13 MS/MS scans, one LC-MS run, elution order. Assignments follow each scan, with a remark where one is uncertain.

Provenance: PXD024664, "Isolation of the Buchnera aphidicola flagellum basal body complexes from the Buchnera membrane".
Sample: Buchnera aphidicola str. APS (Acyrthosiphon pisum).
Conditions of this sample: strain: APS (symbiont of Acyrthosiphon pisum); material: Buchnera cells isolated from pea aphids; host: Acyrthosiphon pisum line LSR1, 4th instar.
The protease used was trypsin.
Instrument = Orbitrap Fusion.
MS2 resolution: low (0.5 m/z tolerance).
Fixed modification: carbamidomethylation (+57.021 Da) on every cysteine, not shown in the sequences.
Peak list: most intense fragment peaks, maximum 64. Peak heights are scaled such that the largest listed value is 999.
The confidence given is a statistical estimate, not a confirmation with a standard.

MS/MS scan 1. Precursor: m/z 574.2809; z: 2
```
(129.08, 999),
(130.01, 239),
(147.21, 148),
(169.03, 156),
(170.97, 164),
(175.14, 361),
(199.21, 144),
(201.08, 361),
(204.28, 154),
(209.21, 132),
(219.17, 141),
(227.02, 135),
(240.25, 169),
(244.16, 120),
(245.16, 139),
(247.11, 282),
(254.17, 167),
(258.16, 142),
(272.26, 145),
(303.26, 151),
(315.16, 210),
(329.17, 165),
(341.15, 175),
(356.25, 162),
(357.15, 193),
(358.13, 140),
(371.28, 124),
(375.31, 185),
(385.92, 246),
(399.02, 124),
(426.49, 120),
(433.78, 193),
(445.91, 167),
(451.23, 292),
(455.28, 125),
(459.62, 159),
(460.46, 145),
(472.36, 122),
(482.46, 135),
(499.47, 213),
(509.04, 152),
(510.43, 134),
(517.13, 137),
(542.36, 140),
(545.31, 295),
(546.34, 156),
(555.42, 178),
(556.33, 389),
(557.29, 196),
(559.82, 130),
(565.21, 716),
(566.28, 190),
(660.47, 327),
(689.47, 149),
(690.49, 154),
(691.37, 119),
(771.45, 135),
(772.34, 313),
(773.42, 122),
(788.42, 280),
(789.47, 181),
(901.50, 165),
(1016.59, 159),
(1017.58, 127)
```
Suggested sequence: MDIQDNQKR
Confidence: 0.95
Could also be: none
Elemental formula: C45H78N16O17S
Theoretical neutral mass: 1146.5452 Da
Neutral mass: 1146.547 Da
Identified fragments:
ion	m/z
prec-H2O++	565.21
y1	175.14
y5	660.47
y4	545.31
y7++	451.23
b2	247.11
y6	788.42
y6 isotope	789.47
y7	901.50
y8	1016.59
y2	303.26
a2	219.17
y8 isotope	1017.58

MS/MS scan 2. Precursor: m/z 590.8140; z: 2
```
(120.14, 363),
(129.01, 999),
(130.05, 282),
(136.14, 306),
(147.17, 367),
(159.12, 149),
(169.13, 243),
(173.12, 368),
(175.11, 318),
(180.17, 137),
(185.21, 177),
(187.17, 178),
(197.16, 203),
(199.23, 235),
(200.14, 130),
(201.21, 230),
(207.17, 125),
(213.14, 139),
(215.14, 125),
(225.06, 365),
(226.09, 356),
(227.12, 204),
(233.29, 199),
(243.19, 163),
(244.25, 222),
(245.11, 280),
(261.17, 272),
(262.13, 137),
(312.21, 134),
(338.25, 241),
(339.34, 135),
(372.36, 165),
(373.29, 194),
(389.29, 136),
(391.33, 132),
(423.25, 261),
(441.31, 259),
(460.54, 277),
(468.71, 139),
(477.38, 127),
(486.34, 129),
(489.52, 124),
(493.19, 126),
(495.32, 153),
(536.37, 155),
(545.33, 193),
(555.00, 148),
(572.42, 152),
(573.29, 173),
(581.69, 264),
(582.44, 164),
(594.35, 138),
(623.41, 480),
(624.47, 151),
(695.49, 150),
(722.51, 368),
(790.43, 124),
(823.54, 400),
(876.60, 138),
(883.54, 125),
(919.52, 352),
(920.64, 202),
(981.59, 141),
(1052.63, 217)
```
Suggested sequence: EDITVSFNKK
Confidence: 0.90
Could also be: none
Elemental formula: C52H85N13O18
Theoretical neutral mass: 1179.6136 Da
Neutral mass: 1179.613 Da
Identified fragments:
ion	m/z
y5	623.41
y7	823.54
y6	722.51
y1	147.17
immonium F	120.14
b2	245.11
b4-H2O	441.31
y4	536.37
y5 isotope	624.47
y3	389.29
y5++	312.21

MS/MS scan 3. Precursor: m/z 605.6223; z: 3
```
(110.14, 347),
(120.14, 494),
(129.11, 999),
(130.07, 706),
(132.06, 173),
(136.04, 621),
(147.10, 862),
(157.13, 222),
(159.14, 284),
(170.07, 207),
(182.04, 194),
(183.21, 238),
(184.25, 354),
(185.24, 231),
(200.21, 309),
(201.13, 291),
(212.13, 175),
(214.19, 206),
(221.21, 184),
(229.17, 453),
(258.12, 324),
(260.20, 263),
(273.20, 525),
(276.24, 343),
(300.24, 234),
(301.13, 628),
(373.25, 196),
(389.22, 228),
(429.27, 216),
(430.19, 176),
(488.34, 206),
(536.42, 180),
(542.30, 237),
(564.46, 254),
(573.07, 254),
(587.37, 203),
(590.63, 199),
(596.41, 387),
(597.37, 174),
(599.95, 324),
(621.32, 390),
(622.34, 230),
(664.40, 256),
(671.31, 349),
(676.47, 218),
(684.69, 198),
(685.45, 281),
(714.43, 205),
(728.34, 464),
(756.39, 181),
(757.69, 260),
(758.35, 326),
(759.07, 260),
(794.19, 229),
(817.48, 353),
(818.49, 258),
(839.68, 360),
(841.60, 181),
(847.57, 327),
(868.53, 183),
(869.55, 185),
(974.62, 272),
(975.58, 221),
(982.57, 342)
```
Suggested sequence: NNAFNCNNSDKYLIK
Confidence: 0.99
Could also be: none
Elemental formula: C77H119N23O26S
Theoretical neutral mass: 1813.8417 Da
Neutral mass: 1813.845 Da
Identified fragments:
ion	m/z
y1-H2O	129.11
y1	147.10
immonium Y	136.04
immonium F	120.14
b2	229.17
y12++	758.35
prec-H2O+++	599.95
y2	260.20
y5	664.40
b3	300.24
y13++	794.19
b4-H2O	429.27
y11++	684.69
y3	373.25
y4	536.42
b2-NH3	212.13

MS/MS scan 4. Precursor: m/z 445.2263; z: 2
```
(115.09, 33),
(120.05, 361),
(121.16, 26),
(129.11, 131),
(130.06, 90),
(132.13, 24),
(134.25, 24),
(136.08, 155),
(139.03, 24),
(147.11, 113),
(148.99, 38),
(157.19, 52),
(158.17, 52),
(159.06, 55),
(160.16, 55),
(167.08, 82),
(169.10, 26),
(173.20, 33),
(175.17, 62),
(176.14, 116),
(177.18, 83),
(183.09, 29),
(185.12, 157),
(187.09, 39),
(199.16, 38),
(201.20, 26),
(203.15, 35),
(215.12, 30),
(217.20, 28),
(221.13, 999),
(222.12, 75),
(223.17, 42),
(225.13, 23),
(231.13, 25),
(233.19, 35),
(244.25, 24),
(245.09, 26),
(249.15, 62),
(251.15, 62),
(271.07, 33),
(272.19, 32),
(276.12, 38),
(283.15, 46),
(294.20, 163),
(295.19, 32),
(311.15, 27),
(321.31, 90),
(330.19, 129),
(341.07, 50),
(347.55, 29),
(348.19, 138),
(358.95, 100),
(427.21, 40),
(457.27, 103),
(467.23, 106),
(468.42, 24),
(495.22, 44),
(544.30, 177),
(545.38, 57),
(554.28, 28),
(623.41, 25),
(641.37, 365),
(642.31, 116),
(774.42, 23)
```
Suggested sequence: TFPSYFK
Confidence: 0.90
Could also be: none
Elemental formula: C45H60N8O11
Theoretical neutral mass: 888.4382 Da
Neutral mass: 888.438 Da
Identified fragments:
ion	m/z
a2	221.13
y5	641.37
immonium F	120.05
y4	544.30
y2	294.20
immonium Y	136.08
y1-H2O	129.11
y5 isotope	642.31
y1	147.11
y3	457.27
y5++	321.31
b2	249.15
y4 isotope	545.38
b2-H2O	231.13
y5-H2O	623.41

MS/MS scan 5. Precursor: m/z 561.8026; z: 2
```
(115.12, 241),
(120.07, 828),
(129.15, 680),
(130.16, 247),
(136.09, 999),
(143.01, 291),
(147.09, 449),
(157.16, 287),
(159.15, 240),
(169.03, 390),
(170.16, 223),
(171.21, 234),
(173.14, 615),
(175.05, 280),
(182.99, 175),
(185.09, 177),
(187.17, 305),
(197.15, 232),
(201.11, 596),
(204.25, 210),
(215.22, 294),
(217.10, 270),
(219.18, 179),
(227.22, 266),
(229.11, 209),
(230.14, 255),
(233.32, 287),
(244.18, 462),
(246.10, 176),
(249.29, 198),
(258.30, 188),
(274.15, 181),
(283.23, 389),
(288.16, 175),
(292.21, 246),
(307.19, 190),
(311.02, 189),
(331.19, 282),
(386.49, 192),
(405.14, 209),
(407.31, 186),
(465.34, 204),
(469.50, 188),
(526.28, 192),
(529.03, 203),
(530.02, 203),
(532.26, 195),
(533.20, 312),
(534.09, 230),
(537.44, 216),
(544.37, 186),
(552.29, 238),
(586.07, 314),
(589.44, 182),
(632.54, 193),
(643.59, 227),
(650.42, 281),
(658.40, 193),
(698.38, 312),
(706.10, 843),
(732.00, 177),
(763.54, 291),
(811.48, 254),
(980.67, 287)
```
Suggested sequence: AAGCLLQYVK
Confidence: 0.99
Could also be: none
Elemental formula: C50H83N13O14S
Theoretical neutral mass: 1121.5903 Da
Neutral mass: 1121.591 Da
Identified fragments:
ion	m/z
immonium Y	136.09
y1-H2O	129.15
y1	147.09
b6	586.07
b2	143.01
y6	763.54
y8	980.67
y5	650.42
a2	115.12
y4	537.44
y2-NH3	229.11
y9++	526.28
y2	246.10

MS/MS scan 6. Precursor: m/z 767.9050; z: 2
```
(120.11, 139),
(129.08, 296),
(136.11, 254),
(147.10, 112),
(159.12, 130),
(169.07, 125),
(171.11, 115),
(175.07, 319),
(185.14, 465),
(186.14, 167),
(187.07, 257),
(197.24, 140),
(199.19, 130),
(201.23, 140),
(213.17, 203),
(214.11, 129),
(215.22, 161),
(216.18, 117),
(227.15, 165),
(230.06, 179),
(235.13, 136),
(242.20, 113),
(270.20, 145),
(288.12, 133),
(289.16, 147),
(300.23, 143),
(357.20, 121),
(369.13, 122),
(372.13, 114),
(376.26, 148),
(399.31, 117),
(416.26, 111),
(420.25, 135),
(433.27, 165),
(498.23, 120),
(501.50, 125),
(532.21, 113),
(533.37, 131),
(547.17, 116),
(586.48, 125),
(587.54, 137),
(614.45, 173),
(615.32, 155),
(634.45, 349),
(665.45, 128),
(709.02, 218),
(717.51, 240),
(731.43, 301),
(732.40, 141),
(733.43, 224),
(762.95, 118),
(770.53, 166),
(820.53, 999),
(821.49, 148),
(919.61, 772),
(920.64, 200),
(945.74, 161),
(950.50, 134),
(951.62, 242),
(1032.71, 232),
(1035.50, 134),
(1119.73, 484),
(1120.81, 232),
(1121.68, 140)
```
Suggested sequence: GETQSLVSVTLGTSR
Confidence: 0.99
Could also be: none
Elemental formula: C63H111N19O25
Theoretical neutral mass: 1533.7999 Da
Neutral mass: 1533.795 Da
Identified fragments:
ion	m/z
y8	820.53
y9	919.61
y11	1119.73
y6	634.45
y1	175.07
b2	187.07
y11 isotope	1120.81
y10	1032.71
y7	733.43
y9 isotope	920.64
y8 isotope	821.49
b3-H2O	270.20
y4	420.25
b3	288.12
y5	533.37
a2	159.12
b2-H2O	169.07
b4-NH3	399.31
b4	416.26

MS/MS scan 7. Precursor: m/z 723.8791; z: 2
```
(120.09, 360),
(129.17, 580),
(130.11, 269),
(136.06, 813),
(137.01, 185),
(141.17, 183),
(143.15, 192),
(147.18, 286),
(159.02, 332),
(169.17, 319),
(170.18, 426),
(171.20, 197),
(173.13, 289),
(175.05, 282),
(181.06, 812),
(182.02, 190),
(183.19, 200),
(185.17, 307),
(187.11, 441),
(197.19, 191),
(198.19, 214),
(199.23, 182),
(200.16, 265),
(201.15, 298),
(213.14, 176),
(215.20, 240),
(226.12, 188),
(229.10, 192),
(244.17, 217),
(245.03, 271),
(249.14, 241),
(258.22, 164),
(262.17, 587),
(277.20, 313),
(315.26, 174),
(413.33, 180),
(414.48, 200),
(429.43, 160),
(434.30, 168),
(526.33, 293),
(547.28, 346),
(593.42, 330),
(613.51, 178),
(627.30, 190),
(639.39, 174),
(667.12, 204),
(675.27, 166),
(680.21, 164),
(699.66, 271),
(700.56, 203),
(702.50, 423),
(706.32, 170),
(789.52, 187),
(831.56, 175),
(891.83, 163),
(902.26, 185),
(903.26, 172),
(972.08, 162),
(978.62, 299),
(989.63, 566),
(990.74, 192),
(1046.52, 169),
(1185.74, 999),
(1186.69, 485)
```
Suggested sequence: NM(+15.99)PVSELITLGEK
Confidence: 0.99
Could also be: none
Elemental formula: C62H107N15O22S
Theoretical neutral mass: 1445.7436 Da
Neutral mass: 1445.744 Da
Identified fragments:
ion	m/z
y11	1185.74
b2	262.17
y1-H2O	129.17
y9	989.63
y11 isotope	1186.69
y5	547.28
y11++	593.42
y1	147.18
b2-NH3	245.03
b2-H2O	244.17
y12++	667.12
y9 isotope	990.74
y3-H2O	315.26
y2-H2O	258.22

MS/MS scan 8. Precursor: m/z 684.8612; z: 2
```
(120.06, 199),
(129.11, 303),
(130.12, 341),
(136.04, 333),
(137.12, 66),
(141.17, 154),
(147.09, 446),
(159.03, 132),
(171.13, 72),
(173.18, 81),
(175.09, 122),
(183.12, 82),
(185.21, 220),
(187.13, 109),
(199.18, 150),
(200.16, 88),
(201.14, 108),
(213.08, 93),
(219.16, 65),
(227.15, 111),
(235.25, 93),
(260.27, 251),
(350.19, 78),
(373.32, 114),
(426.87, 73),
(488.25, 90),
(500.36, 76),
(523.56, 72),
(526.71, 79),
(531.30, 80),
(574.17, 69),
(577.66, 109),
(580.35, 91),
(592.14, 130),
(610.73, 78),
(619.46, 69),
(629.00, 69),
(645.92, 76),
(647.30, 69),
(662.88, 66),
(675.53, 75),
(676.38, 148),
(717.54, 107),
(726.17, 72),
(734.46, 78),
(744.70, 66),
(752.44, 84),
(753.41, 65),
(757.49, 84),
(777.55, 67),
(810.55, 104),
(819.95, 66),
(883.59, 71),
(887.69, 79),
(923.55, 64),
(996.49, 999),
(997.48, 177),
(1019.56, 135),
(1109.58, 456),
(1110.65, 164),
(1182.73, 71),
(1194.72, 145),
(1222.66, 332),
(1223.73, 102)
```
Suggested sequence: GEYFDRLDILK
Confidence: 0.60
Could also be: GEYFDRLDLLK, probability 0.35
The sequence fits with Ile and with Leu.
Neutral mass: 1367.708 Da
Identified fragments (first sequence):
ion	m/z
b8	996.49
b9	1109.58
y1	147.09
y1-NH3	130.12
immonium Y	136.04
b10	1222.66
y1-H2O	129.11
y2	260.27
immonium F	120.06
b8 isotope	997.48
b9 isotope	1110.65
y8	1019.56
a2	159.03
y9++	592.14
y3	373.32
b2	187.13
b10 isotope	1223.73
y4	488.25
y6	757.49
b3	350.19
y9	1182.73

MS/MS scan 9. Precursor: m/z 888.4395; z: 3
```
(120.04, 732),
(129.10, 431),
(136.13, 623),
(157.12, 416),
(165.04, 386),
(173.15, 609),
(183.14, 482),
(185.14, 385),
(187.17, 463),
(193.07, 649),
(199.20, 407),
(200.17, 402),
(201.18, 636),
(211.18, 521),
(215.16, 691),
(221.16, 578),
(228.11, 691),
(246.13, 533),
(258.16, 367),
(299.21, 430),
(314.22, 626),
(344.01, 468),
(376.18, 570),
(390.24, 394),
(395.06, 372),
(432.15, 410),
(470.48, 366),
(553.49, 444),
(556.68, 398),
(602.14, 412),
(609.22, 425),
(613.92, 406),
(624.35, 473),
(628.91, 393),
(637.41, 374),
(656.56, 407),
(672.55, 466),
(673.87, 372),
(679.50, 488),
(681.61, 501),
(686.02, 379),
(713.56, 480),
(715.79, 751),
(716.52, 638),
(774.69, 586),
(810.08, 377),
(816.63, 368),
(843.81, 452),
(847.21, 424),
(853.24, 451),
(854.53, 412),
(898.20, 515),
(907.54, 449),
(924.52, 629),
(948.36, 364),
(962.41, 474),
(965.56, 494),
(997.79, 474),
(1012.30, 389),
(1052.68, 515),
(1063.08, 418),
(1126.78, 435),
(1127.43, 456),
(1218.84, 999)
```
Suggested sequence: not identified
Neutral mass: 2662.297 Da

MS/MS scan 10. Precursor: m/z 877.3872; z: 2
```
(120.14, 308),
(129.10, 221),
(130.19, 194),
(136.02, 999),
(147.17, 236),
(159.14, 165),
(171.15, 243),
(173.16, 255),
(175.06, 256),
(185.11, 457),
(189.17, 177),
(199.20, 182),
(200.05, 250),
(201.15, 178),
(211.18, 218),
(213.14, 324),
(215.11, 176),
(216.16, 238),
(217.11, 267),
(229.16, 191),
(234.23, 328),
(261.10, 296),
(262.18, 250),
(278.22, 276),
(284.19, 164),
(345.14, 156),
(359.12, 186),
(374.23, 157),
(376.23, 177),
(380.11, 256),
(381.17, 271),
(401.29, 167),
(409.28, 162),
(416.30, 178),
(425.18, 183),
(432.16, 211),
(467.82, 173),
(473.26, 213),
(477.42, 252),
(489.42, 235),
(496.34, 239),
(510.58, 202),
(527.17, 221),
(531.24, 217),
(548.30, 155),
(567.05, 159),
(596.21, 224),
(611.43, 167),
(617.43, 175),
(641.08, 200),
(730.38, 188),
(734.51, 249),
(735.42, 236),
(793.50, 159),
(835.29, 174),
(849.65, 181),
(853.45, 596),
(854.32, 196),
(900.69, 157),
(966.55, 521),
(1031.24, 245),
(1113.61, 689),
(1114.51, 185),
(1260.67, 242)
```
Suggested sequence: not identified
Neutral mass: 1752.760 Da

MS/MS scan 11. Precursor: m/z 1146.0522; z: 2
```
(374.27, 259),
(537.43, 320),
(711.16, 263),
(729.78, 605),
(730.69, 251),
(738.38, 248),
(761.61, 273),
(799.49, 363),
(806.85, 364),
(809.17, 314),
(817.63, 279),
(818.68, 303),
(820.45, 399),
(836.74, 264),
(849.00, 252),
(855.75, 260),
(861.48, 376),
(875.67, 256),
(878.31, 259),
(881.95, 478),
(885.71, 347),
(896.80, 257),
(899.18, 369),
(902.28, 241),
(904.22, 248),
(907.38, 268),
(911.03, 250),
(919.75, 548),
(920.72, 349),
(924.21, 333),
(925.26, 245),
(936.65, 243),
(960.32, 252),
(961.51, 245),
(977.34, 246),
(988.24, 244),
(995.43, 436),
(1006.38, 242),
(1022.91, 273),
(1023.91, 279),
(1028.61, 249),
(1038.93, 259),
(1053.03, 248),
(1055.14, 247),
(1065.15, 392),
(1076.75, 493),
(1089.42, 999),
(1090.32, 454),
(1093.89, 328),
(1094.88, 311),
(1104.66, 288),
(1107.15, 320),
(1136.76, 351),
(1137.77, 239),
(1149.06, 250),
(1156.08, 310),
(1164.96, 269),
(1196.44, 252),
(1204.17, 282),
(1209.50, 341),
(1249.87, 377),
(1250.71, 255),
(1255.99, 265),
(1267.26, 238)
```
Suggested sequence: no confident match
Neutral mass: 2290.090 Da

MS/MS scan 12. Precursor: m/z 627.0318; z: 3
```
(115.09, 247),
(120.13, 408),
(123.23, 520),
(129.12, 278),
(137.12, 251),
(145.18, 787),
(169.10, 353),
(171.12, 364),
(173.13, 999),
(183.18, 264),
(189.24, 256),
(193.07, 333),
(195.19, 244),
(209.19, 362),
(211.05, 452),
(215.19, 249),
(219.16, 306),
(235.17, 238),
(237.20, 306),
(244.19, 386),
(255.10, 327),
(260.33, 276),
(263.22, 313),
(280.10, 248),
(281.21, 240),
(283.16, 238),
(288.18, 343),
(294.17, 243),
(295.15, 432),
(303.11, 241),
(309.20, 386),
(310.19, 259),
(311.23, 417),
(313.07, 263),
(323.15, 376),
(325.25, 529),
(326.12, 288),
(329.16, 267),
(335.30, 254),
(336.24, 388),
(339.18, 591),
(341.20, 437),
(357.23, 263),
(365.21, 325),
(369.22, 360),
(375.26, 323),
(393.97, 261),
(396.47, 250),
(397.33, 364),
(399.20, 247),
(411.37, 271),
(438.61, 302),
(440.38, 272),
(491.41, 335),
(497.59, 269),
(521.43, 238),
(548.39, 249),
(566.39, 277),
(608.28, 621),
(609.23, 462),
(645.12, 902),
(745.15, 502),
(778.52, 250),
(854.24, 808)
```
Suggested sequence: TAAFSLPLLHNLNINLK
Confidence: 0.90
Could also be: none
Elemental formula: C87H143N23O23
Theoretical neutral mass: 1878.0727 Da
Neutral mass: 1878.074 Da
Identified fragments:
ion	m/z
b2	173.13
y11++	645.12
y15++	854.24
a2	145.18
y13++	745.15
immonium F	120.13
b3	244.19
y1-H2O	129.12
y2	260.33
y3-NH3	357.23

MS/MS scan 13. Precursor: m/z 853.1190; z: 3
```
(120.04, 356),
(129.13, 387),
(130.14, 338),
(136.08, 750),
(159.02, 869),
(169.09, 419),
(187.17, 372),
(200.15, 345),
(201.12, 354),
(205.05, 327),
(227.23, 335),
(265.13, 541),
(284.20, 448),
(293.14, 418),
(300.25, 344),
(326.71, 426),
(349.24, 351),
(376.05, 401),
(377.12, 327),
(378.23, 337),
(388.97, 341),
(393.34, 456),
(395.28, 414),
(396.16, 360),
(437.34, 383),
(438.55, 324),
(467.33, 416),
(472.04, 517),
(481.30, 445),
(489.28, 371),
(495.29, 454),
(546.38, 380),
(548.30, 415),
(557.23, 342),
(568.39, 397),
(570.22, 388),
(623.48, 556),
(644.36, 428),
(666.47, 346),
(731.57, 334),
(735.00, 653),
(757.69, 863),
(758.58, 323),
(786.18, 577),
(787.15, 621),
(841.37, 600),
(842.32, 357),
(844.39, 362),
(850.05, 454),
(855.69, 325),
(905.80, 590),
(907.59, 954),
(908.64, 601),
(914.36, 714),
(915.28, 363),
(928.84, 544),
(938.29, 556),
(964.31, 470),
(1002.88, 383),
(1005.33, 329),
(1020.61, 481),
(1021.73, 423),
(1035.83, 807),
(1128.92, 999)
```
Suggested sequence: unassigned
Neutral mass: 2556.335 Da